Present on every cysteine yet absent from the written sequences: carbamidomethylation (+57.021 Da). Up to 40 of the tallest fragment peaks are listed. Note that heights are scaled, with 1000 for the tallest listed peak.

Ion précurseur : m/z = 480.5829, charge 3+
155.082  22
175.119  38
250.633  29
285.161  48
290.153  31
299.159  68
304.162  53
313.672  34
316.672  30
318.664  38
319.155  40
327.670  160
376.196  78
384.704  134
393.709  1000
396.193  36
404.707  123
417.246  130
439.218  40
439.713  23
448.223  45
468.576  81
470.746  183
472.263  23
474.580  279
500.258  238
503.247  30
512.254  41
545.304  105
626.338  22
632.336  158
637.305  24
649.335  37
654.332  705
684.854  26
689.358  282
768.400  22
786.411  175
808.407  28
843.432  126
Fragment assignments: y1 +R at 175.119, y2 +E at 304.162, y3 +I at 417.246, y4 +Q at 545.304, y5 +S at 632.336, y5^2+ at 316.672, y6 +G at 689.358, y7 +P at 786.411, y7^2+ at 393.709, y8 +G at 843.432, y9^2+ +P at 470.746, y12^2+ +RNS at 649.335, y13^2+ +A at 684.854, b5 at 500.258, b5^2+ at 250.633, b6^2+ +P at 299.159, b7 +G at 654.332, b7^2+ at 327.670, b8^2+ +P at 376.196, b9 +G at 808.407, b9^2+ at 404.707, b10^2+ +S at 448.223, b11^2+ +Q at 512.254, y7-18 at 768.400, y7-18^2+ at 384.704, b6-18^2+ at 290.153, b7-17 at 637.305, b7-18^2+ at 318.664, b7-17^2+ at 319.155, b10-18^2+ at 439.218, b10-17^2+ at 439.713, b11-18^2+ at 503.247, a5 at 472.263, a7 at 626.338, precursor-18^3+ at 474.580, internal PG at 155.082
Candidate: AARNSPGPGSQIER
Match confidence: secure, 99%
Also possible: none in contention
Modifications: none
Chemical formula: C58H98N22O21
Monoisotopic mass: 1438.7277 Da
Mass error: -0.6 ppm
Cleavages seen: 11 of 13
Measured neutral mass: 1438.727 Da
Order not fixed by the main ion series: R3-S5

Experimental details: The sample: run type: standard. Peptides were fragmented with HCD. The sample consists of synthetic peptides.